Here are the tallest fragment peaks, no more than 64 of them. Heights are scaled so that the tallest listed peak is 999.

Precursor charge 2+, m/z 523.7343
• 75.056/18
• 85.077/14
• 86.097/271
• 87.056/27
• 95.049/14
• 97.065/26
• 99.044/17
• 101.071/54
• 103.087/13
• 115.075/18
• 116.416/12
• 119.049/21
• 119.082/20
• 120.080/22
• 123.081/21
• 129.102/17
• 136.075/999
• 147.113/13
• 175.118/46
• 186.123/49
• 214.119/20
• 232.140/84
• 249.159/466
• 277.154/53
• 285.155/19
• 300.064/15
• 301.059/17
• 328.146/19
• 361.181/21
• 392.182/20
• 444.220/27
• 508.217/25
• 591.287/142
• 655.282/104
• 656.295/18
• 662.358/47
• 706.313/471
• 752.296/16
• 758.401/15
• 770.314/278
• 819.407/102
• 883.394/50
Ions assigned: [(86.097, "imm(L/I)"), (120.080, "imm(F)"), (136.075, "imm(Y)"), (175.118, "y1"), (232.140, "y2"), (249.159, "a2"), (277.154, "b2"), (328.146, "y5^2"), (361.181, "y3"), (392.182, "b3"), (444.220, "y4-CH4SO"), (508.217, "y4"), (591.287, "y5-CH4SO"), (655.282, "y5"), (706.313, "y6-CH4SO"), (752.296, "y6-H2O"), (770.314, "y6"), (883.394, "y7")]
Ranking:
1. YLDFM(ox)EGR, probability 0.99
PTMs: oxidation on M5 | Precursor mass error: +0.2 ppm | Matched intensity: 84% | Backbone bonds with an ion: 7 of 7 | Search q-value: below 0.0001 | From protein: Suppressor of forked domain-containing protein (CHLRE_16g670300v5, A0A2K3CUA0) | Taxon: Chlamydomonas reinhardtii | Residues the ladder does not order: none

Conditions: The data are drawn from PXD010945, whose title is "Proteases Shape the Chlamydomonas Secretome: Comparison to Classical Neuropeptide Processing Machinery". In terms of species, the sample is from Chlamydomonas reinhardtii. Experimental condition: material: soluble secretome of mating gametes; extract: SDS-PAGE gel slice, tryptic digest. Protein cleavage by trypsin. The peptides were measured on Orbitrap Fusion.